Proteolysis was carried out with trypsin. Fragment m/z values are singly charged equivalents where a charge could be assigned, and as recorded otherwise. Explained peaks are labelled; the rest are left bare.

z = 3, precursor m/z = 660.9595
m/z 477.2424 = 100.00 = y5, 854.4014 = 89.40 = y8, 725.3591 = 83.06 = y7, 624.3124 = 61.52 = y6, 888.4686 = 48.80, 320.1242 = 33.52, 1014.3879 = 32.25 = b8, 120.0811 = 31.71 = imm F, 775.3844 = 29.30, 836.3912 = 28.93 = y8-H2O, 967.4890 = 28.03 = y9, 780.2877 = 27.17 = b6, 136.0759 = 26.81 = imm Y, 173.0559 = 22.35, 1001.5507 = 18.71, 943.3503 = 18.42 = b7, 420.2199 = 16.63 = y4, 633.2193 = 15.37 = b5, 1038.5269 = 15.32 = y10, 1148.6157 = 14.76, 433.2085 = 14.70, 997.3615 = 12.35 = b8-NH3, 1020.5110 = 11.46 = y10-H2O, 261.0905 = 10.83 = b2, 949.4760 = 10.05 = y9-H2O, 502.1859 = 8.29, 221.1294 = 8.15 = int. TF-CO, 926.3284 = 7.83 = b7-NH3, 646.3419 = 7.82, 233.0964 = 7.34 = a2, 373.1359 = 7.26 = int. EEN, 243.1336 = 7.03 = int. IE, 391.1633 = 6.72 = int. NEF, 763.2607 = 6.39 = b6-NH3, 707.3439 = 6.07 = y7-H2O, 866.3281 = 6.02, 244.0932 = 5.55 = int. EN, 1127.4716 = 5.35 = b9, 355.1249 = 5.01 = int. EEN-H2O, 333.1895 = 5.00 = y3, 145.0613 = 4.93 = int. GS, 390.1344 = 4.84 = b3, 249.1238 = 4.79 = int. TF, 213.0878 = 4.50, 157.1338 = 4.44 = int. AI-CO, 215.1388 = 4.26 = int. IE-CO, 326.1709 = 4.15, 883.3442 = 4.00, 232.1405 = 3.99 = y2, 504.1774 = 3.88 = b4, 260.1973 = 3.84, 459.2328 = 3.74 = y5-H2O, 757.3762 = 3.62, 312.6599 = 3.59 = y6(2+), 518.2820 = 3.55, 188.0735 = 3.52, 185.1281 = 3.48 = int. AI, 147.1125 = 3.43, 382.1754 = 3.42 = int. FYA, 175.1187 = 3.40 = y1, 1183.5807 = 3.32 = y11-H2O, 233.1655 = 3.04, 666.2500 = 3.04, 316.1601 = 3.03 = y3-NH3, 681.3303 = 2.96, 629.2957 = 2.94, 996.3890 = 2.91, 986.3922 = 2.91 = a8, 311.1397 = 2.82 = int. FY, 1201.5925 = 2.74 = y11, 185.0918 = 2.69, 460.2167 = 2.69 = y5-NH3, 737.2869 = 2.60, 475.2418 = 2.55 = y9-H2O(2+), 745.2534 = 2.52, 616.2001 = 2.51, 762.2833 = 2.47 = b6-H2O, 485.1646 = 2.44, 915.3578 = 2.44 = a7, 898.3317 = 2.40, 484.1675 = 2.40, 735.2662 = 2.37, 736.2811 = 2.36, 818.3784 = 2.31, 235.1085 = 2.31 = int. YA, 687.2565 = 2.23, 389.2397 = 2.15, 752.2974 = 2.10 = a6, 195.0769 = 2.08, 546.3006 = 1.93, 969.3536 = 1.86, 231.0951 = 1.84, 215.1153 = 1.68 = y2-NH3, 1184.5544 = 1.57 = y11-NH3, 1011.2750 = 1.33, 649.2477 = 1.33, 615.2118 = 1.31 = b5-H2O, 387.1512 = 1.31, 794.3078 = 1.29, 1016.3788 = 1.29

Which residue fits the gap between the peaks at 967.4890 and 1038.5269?
It works out to 71.0379, which fits alanine (A) (residue mass 71.0371).

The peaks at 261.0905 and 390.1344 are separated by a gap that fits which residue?
It works out to 129.0439, which fits glutamate (E) (residue mass 129.0426).

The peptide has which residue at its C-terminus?
Arginine (R)

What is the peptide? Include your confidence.
MEENEFYAIETFGSTGR - 0.99